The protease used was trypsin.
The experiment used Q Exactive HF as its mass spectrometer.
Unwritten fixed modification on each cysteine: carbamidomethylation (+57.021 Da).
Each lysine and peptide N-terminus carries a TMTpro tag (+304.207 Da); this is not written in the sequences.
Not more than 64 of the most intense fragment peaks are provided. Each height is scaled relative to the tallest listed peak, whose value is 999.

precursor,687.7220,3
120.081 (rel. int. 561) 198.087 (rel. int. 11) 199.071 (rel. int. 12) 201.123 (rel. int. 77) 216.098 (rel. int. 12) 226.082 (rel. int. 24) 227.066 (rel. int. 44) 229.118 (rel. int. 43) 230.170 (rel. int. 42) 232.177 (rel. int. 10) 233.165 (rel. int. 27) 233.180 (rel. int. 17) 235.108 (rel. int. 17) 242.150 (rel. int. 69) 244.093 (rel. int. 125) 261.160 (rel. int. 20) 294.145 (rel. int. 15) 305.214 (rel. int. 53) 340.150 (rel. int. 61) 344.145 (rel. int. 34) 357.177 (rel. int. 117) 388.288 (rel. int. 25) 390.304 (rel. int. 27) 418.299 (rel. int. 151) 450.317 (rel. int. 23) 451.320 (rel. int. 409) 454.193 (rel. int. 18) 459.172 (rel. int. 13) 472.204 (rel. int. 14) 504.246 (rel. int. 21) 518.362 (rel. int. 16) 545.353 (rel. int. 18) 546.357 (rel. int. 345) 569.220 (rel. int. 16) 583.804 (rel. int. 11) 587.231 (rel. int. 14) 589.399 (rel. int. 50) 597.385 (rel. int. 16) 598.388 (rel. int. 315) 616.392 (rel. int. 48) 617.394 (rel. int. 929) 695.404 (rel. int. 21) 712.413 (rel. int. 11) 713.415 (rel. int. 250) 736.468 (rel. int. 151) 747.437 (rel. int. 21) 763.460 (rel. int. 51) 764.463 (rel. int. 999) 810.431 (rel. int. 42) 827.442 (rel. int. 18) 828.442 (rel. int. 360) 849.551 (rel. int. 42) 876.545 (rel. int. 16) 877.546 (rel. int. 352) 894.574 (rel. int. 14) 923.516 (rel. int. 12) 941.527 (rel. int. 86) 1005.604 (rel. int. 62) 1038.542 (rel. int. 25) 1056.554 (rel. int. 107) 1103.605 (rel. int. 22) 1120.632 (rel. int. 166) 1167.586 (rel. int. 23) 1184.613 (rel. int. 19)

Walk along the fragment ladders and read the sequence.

The neutral mass calculated from the precursor m/z 687.7220 and charge 3+ is 2060.144 Da.

The y ions, taken from the C-terminus, build up from water plus a proton (19.018):
y1 451.320: +432.302 = K(+304.21)
y2 598.388: +147.068 = F
y3 713.415: +115.027 = D
y4 828.442: +115.027 = D
y5 941.527: +113.085 = L/I
y6 1056.554: +115.027 = D
y7 1184.613: +128.059 = Q
Beyond the last y ion, up to the whole peptide (MH+): 876.54 = a stretch that the mass alone does not identify

Series: b; read from: N-terminus; start: a proton (1.007):
b1 418.299: +417.292 = L/I with the terminal +304.21
b2 546.357: +128.058 = Q
b3 617.394: +71.037 = A
b4 764.463: +147.069 = F
b5 877.546: +113.083 = L/I
b6 1005.604: +128.058 = Q
b7 1120.632: +115.028 = D

LQAFLQDLDDFK matches; calculated mass 2060.144 Da. Telling L from I takes more than these masses.

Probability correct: 99%
Identified fragments: 120.081: immonium F, 201.123: int(DL-CO), 216.098: int(QD-CO), 229.118: int(DL), 233.165: int(FL-CO), 242.150: int(LQ), 244.093: int(QD), 261.160: int(FL), 305.214: cleaved tag, 344.145: int(DLD), 357.177: int(LQD), 390.304: a1, 418.299: b1, 451.320: y1, 459.172: int(DLDD), 472.204: int(QDLD), 504.246: int(FLQD), 518.362: a2, 546.357: b2, 583.804: y7-H2O++, 589.399: a3, 598.388: y2, 617.394: b3, 695.404: y3-H2O, 713.415: y3, 736.468: a4, 747.437: b4-NH3, 764.463: b4, 810.431: y4-H2O, 828.442: y4, 849.551: a5, 877.546: b5, 923.516: y5-H2O, 941.527: y5, 1005.604: b6, 1038.542: y6-H2O, 1056.554: y6, 1103.605: b7-NH3, 1120.632: b7, 1167.586: y7-NH3, 1184.613: y7